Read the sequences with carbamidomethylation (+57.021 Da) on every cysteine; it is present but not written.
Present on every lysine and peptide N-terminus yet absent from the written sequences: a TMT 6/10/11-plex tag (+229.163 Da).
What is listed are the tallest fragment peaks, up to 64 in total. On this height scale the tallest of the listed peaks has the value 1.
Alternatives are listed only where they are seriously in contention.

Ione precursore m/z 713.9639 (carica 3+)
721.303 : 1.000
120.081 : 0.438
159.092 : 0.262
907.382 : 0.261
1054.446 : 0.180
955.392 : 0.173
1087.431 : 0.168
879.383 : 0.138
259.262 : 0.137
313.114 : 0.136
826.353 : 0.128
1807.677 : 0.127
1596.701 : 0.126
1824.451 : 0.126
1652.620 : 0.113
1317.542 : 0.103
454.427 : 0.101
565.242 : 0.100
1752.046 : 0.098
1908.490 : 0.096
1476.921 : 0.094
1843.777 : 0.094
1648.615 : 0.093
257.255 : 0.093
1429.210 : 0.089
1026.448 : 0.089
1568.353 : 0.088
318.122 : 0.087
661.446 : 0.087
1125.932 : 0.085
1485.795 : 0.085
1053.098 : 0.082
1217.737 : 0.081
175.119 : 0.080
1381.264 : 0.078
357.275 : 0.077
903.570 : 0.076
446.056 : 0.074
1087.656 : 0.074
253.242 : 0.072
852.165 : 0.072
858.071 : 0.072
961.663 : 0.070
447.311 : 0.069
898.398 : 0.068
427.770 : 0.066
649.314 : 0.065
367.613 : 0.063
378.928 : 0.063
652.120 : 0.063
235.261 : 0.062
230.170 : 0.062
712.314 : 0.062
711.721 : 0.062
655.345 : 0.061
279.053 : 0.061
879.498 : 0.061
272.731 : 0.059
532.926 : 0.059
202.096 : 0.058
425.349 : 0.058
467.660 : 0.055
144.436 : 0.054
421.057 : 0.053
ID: ESCDWFMENFETCR
Confidence in the match: 99%
Lower-ranked matches: none
Modifications: only the fixed ones | Molecular formula: C88[13C]4H131N22[15N]O30S3 | Mass error: -0.0 ppm | Backbone bonds with an ion: 8 of 13 | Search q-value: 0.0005 | Protein's organism: Mytilus galloprovincialis | Observed mass: 2138.870 Da | Residues the ladder does not order: E1-D4, E11-C13
Peaks accounted for: y1 175.119, y4 565.242, y5 712.314, y6 826.353, y7 955.392, b4 721.303, b5 907.382, b6 1054.446, y2-NH3 318.122, a5 879.383, imm F 120.081, imm W 159.092, intact tag 230.170

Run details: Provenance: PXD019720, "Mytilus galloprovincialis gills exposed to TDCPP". Sample source (organism): Mytilus galloprovincialis. Experimental condition: run type: fraction series; material: gills; mixed conditions: control, solvent control (acetone) and TDCPP 10 µg/L at 7 and 28 days; extract: high pH reversed-phase peptide fraction; fraction: fraction 3. The digestion used trypsin. Measured on LTQ Orbitrap Elite.